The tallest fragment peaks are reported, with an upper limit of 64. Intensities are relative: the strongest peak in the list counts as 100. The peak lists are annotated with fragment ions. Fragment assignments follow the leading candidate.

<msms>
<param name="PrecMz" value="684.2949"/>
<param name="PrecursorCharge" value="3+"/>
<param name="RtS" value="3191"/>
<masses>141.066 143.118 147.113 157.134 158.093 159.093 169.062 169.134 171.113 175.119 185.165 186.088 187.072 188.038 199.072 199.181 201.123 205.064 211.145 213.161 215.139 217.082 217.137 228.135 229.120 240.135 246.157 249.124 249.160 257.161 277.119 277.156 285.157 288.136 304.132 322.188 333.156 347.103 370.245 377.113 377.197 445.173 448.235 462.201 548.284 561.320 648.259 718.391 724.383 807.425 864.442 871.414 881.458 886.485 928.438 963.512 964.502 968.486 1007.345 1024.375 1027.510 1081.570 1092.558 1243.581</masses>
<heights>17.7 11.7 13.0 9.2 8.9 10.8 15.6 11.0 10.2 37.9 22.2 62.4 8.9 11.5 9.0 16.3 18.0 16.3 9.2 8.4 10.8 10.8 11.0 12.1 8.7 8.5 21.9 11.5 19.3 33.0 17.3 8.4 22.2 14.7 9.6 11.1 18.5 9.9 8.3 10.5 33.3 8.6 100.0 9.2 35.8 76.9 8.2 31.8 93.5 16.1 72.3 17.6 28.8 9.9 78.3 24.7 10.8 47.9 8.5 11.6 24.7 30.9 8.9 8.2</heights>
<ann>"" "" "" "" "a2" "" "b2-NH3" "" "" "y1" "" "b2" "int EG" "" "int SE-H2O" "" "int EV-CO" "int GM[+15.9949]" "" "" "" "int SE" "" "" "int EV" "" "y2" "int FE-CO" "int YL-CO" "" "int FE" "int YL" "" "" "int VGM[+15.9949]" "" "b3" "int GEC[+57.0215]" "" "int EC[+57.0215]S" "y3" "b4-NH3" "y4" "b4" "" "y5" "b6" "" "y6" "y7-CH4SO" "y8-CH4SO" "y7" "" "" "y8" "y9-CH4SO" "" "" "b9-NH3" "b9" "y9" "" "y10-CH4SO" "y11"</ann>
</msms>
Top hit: ANFEGEC[+57.0215]SEVGM[+15.9949]YLAMAR - 0.99
PTMs: carbamidomethylation on C7 and oxidation on M12
Chemical formula: C85H131N23O30S3
Explained intensity: 66%
Cleavages seen: 14 of 17
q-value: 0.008
Order taken from the database: A1-N2, G5-E6, S8-E9

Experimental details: Proteins were subjected to digestion with trypsin.